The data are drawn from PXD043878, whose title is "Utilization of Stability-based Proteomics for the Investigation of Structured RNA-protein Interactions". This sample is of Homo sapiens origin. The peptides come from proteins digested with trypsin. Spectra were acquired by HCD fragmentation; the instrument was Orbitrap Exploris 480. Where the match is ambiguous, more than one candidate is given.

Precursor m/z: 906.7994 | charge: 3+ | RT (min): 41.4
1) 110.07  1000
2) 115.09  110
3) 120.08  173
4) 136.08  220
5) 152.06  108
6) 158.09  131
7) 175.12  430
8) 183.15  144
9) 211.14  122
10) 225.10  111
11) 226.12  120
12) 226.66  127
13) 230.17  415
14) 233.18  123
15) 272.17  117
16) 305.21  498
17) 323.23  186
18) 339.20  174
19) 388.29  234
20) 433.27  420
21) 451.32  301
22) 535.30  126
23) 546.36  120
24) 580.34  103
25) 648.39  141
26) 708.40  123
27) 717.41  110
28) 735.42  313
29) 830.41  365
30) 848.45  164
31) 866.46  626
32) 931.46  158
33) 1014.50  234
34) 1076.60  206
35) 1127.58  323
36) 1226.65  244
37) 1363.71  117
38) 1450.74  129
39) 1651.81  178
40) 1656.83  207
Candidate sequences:
1. (tmtpro)-TELSMPIQSHVIM(ox)TPQSQSAGR (0.90)
Modifications: a TMTpro tag on the N-terminus and oxidation on M13
Formula: C108[13C]7H193N31[15N]2O38S2
Precursor mass error: -1.4 ppm
Share of listed intensity explained: 65%
Backbone bonds with an ion: 8 of 21
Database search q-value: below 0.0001
Protein match: Cyclic AMP-dependent transcription factor ATF-7 (ATF7, P17544)
Protein positions: 462-483
Species: Homo sapiens
Order taken from the database: T1-E2, P6-I7, Q8-M13, P15-G21
Peak annotations:
- 175.12: y1
- 830.41: y8
- 931.46: y9
- 535.30: b2
- 648.39: b3
- 735.42: b4
- 866.46: b5
- 1076.60: b7
- 158.09: y1-NH3
- 1014.50: y10-CH4SO
- 1127.58: y11-CH4SO
- 1226.65: y12-CH4SO
- 1363.71: y13-CH4SO
- 1450.74: y14-CH4SO
- 717.41: b4-H2O
- 848.45: b5-H2O
- 183.15: PI-CO internal
- 211.14: PI internal
- 225.10: SH internal
- 226.12: PQ internal
- 339.20: PIQ internal
- 110.07: imm H
- 305.21: cleaved tag